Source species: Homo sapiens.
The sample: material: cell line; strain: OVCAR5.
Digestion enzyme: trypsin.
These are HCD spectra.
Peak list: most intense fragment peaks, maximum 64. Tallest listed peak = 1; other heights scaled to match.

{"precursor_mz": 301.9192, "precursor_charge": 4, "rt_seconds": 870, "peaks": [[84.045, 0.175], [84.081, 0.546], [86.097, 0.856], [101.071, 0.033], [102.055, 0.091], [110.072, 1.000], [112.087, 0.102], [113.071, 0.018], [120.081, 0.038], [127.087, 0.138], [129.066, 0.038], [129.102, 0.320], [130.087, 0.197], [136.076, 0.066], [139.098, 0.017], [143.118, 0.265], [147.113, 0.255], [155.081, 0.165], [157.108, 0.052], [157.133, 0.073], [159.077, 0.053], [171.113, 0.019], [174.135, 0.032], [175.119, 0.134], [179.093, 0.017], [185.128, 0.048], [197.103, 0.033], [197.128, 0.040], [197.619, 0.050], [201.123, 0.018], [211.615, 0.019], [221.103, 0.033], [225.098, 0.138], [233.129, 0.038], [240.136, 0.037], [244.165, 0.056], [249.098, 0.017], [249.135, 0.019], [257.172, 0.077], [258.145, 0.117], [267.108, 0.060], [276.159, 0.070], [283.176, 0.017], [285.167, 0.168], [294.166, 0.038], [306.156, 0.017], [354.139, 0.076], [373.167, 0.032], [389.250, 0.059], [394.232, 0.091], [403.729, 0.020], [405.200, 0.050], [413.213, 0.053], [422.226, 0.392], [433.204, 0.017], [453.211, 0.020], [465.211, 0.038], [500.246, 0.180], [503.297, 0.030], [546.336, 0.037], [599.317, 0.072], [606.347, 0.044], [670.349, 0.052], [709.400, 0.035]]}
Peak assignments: y1 +K at 147.113 | y2 +E at 276.159 | y3 +H at 413.213 | y4 +S at 500.246 | y5 +V at 599.317 | y6 +A at 670.349 | b2 +RQ at 285.167 | b3 +H at 422.226 | b3 2+ at 211.615 | b5 +LA at 606.347 | y1-H2O at 129.102 | y1-NH3 at 130.087 | y2-H2O at 258.145 | b3-NH3 at 405.200 | a2 at 257.172 | a3 at 394.232 | internal-AV-CO at 143.118 | internal-LA-CO at 157.133 | internal-AV at 171.113 | internal-LA at 185.128 | internal-SH-CO at 197.103 | internal-SH at 225.098 | internal-HE-H2O at 249.098 | internal-HE at 267.108 | internal-SHE at 354.139 | internal-VSHE at 453.211 | immonium E-H2O at 84.045 | immonium K-NH3 at 84.081 | immonium L/I at 86.097 | immonium Q at 101.071 | immonium E at 102.055 | immonium H at 110.072 | immonium R-NH3 at 112.087
Rank 1: RQHLAVSHEK
Chance of being right: 99%
Could also be: none
Modified residues: none
Molecular formula: C51H85N19O15
Mass error: +0.4 ppm
Matched intensity: 80%
Cleavages seen: 8 of 9
Protein match: E3 ubiquitin-protein ligase UBR4 (UBR4, Q5T4S7)
Species: Homo sapiens